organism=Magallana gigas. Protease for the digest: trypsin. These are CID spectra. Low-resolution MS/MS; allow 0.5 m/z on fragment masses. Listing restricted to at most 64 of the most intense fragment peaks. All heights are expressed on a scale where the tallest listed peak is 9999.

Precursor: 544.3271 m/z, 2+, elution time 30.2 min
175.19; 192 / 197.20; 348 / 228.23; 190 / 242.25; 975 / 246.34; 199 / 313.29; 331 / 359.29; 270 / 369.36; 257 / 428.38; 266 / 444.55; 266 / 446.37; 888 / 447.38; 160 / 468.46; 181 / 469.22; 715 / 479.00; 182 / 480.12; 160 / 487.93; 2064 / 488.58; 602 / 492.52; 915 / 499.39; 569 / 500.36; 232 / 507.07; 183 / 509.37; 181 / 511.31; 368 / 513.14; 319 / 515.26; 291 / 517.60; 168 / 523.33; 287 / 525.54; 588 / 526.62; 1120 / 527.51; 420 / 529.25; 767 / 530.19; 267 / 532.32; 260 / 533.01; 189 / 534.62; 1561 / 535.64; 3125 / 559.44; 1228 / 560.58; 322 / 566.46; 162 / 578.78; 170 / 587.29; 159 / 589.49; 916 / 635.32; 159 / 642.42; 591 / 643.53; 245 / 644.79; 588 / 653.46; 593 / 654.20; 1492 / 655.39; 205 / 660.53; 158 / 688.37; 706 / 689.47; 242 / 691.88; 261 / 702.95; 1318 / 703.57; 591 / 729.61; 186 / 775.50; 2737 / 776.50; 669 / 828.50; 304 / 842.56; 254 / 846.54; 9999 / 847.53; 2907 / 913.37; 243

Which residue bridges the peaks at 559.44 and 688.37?
The step is 128.93; glutamate (E) has residue mass 129.04 and matches it.

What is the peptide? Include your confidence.
LKASELSLAR, probability 0.99

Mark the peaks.
y1 175.19
y3 359.29
y4 446.37
y5 559.44
y6 688.37
y7 775.50
y8 846.54
y9^2 487.93
b2 242.25
b3 313.29
b5 529.25
b6 642.42
b8 842.56
y4-H2O 428.38
y8-H2O 828.50
b5-H2O 511.31
parent-H2O^2 535.64
y4 isotope 447.38
b5 isotope 530.19
y5 isotope 560.58
b6 isotope 643.53
y6 isotope 689.47
y7 isotope 776.50
y8 isotope 847.53

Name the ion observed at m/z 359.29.
Identity of m/z 359.29: y3 - the last 3 residues (LAR), charge 1+.